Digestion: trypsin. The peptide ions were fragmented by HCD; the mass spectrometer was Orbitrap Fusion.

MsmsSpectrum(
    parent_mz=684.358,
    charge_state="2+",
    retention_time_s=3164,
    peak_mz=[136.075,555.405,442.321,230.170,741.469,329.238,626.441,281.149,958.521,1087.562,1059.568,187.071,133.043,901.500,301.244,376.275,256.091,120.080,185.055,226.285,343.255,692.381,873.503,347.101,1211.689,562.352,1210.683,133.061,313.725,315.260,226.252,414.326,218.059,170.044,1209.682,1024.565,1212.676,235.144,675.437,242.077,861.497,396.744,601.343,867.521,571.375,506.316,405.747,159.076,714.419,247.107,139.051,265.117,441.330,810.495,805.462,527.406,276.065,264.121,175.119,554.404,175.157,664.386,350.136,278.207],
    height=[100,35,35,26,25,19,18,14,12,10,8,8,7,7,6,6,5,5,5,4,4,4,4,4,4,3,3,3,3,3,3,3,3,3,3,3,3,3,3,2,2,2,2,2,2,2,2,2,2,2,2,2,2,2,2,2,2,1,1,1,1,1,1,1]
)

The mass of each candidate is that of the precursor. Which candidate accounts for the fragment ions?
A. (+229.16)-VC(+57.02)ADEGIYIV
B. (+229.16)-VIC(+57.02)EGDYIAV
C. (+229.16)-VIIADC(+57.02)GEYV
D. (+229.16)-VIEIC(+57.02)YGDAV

Result: C, (+229.16)-VIIADC(+57.02)GEYV. b and y ions that find a matching peak: 1 for A, 2 for B, 9 for C and 3 for D.

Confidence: firm
Fragment assignments:
Imm-C(cam)	133.04
Imm-Y	136.08
int AD-CO	159.08
int AD	187.07
int C(+57.02)G	218.06
intact tag	230.17
int DC(+57.02)	276.07
y2	281.15
a1	301.24
b1	329.24
int ADC(+57.02)	347.10
int GEY	350.14
a2	414.33
b2	442.32
a3	527.41
b3	555.41
b4	626.44
b5	741.47
a6	873.50
b6	901.50
b7	958.52
a8	1059.57
b8	1087.56